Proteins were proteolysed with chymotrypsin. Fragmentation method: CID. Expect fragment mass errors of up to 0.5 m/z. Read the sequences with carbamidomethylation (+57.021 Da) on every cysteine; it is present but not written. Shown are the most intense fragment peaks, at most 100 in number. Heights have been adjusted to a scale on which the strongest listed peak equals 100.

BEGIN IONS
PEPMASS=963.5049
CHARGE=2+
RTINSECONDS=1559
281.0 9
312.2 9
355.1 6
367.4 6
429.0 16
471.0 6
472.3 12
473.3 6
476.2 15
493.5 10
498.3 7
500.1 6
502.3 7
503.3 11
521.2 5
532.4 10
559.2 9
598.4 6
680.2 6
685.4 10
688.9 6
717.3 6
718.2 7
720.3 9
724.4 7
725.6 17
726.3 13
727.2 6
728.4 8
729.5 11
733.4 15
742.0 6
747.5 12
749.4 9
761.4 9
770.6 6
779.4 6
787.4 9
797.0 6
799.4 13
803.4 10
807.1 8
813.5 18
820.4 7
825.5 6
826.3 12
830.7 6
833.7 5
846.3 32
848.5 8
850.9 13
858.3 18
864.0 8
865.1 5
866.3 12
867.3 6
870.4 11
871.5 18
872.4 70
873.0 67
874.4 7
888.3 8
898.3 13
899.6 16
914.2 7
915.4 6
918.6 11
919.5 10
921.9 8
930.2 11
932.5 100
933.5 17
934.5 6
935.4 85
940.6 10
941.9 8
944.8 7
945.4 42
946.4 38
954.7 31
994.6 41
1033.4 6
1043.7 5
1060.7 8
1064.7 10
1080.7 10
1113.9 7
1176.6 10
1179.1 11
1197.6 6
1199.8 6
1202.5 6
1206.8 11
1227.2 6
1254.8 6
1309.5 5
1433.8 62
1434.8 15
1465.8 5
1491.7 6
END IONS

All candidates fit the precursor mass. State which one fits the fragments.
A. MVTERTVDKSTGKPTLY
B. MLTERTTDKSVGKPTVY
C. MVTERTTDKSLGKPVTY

A, sequence MVTERTVDKSTGKPTLY. The b and y ions that match come to 15 for A, 7 for B and 10 for C.

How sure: 0.99
Annotated peaks: y4 (493.5); y7 (779.4); y8 (866.3); y9 (994.6); y13 (1465.8); y13++ (733.4); y16++ (898.3); b8 (932.5); b9 (1060.7); b13 (1433.8); b16++ (873.0); y7-H2O (761.4); b7-H2O (799.4); b9-NH3 (1043.7); p-H2O++ (954.7); y8 isotope (867.3); b8 isotope (933.5); b13 isotope (1434.8)